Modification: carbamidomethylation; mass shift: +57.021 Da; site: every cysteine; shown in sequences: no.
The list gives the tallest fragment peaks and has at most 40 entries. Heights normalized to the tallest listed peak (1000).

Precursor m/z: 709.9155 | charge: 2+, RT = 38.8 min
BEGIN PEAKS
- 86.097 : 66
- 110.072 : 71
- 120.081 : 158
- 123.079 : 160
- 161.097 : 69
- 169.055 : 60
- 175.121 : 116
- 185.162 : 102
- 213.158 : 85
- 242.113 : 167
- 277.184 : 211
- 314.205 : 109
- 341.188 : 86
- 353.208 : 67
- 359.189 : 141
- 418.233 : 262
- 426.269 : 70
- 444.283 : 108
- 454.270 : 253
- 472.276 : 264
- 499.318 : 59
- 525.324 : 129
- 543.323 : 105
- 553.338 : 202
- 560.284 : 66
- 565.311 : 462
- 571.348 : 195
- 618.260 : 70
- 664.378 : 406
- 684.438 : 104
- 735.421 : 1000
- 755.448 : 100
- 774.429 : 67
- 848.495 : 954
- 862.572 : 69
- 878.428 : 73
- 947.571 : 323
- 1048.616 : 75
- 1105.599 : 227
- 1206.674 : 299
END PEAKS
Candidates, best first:
- LVTGTVLAVFGSVR - firm, 99%
Molecular formula: C65H111N17O18
Theoretical neutral mass: 1417.8293 Da
From protein: DNA polymerase delta subunit 2 (POLD2, P49005)
Fragment assignments: 175.121 -> y1, 418.233 -> y4, 565.311 -> y5, 664.378 -> y6, 735.421 -> y7, 848.495 -> y8, 947.571 -> y9, 1048.616 -> y10, 1206.674 -> y12, 213.158 -> b2, 314.205 -> b3, 472.276 -> b5, 571.348 -> b6, 684.438 -> b7, 454.270 -> b5-H2O, 553.338 -> b6-H2O, 185.162 -> a2, 444.283 -> a5, 86.097 -> imm L/I, 120.081 -> imm F

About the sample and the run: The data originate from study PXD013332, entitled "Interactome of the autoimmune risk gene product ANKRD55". Source organism: Homo sapiens. Recorded for this sample: strain: HEK293; material: cells; genotype: overexpression of FLAG-ANKRD55 isoform 001; extract: total protein extract, FLAG immunoprecipitate; method: nanoLC-MS/MS, LTQ Orbitrap XL, DDA CID. The proteins were cleaved with trypsin. These are CID spectra.